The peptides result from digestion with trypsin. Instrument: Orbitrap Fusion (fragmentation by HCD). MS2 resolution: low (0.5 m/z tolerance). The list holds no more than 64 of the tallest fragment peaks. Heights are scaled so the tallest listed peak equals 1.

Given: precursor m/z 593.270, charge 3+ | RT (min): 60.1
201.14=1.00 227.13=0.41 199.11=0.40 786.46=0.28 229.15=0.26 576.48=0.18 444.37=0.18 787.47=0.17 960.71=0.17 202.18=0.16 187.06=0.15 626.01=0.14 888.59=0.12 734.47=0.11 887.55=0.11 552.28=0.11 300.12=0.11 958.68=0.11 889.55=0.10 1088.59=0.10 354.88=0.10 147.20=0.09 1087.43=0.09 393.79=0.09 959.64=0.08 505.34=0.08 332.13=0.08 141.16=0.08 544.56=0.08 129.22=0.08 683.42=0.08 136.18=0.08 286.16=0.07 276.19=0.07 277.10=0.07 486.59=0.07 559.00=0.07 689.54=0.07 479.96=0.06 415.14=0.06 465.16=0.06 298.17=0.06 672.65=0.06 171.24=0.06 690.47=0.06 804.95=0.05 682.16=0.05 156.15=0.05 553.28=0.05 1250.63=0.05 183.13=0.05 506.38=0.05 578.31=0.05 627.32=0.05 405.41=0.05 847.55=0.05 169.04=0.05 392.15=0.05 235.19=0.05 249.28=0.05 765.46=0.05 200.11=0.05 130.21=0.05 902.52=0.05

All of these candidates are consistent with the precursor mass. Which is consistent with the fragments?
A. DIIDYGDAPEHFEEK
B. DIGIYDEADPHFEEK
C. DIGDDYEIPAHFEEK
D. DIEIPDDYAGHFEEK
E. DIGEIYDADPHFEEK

E fits best.

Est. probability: 0.99
Peak labels: 129.22 [y1-H2O], 136.18 [Imm-Y], 147.20 [y1], 201.14 [a2], 229.15 [b2], 276.19 [y2], 286.16 [b3], 393.79 [y6(2+)], 405.41 [y3], 415.14 [b4], 544.56 [y9(2+)], 552.28 [y4], 626.01 [y10(2+)], 689.54 [y5], 786.46 [y6], 787.47 [y6+i], 1087.43 [y9], 1250.63 [y10]